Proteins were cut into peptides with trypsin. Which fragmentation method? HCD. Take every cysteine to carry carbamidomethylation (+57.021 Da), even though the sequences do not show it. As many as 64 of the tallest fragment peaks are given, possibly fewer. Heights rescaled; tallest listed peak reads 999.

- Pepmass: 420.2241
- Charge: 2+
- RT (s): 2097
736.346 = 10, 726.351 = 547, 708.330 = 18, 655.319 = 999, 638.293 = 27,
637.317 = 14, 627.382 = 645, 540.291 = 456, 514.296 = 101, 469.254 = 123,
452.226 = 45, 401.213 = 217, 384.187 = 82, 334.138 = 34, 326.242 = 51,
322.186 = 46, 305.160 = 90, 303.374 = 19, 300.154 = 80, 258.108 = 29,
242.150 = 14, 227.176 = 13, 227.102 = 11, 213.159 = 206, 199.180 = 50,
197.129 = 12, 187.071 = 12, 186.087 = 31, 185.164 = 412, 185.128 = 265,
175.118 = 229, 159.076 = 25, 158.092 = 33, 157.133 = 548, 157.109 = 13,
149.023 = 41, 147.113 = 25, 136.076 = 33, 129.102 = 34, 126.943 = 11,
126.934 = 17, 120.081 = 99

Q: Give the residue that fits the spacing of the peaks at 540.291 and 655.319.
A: Gap of 115.028 observed, consistent with residue mass 115.027 for aspartate (D).

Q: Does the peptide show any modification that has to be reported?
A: Negative.

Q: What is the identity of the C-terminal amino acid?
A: Residue: arginine (R).

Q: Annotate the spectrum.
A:
y1	175.118
y2	322.186
y3	469.254
y4	540.291
y5	655.319
y6	726.351
b2	185.128
b3	300.154
y1-H2O	157.109
y1-NH3	158.092
y2-NH3	305.160
y3-NH3	452.226
y5-NH3	638.293
a2	157.133
internal-AD-CO	159.076
internal-AD	187.071
internal-ADA	258.108
internal-DAF	334.138
F immonium	120.081

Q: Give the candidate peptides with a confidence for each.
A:
1. LADAFFR, probability 99%

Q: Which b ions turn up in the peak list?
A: b2 and b3.

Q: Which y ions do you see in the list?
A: y1, y2, y3, y4, y5 and y6.

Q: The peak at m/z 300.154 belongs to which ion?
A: The signal at m/z 300.154 corresponds to b3, namely the first 3 residues (LAD), charge 1+.

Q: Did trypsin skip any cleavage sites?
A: The peptide contains none.